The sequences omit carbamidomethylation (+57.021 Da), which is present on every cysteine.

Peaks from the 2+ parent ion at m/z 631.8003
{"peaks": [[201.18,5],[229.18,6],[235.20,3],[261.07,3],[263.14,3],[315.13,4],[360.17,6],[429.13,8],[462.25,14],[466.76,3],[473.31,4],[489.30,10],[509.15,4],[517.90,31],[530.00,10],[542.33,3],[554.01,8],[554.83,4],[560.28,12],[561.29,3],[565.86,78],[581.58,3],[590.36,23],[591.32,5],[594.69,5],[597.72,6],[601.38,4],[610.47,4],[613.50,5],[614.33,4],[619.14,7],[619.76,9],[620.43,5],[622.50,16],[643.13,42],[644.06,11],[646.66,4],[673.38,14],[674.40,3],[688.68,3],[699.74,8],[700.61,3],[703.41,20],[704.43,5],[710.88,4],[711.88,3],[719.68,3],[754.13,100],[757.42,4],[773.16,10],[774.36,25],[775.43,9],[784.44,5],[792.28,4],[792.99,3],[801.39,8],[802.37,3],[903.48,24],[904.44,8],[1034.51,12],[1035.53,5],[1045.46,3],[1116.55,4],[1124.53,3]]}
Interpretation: DLMEALQDEAK, 99%
Protein match: ABC transporter domain-containing protein (CHLRE_01g034950v5, A0A2K3E754) | Neutral mass: 1261.586 Da
Peak labels:
mz,ion
229.18,b2
360.17,b3
462.25,y4
489.30,b4
517.90,y9^2+
542.33,b5-18
560.28,b5
561.29,b5 iso1
590.36,y5
591.32,y5 iso1
673.38,b6
674.40,b6 iso1
703.41,y6
704.43,y6 iso1
757.42,y7-17
774.36,y7
775.43,y7 iso1
784.44,b7-17
801.39,b7
802.37,b7 iso1
903.48,y8
904.44,y8 iso1
1034.51,y9
1035.53,y9 iso1
1045.46,b9
1116.55,b10

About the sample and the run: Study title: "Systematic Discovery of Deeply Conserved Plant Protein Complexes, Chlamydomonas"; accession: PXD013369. Sample: Chlamydomonas reinhardtii. Sample details: run type: fraction series; strain: UTEX 2337 (cell wall-less); material: whole cells; extract: nuclear extract (CelLytic PN kit); method: size exclusion fractionation (BioSep-SEC-s4000), Orbitrap Fusion; fraction: 27. Proteins were proteolysed with trypsin. Fragment tolerance: 0.5 m/z.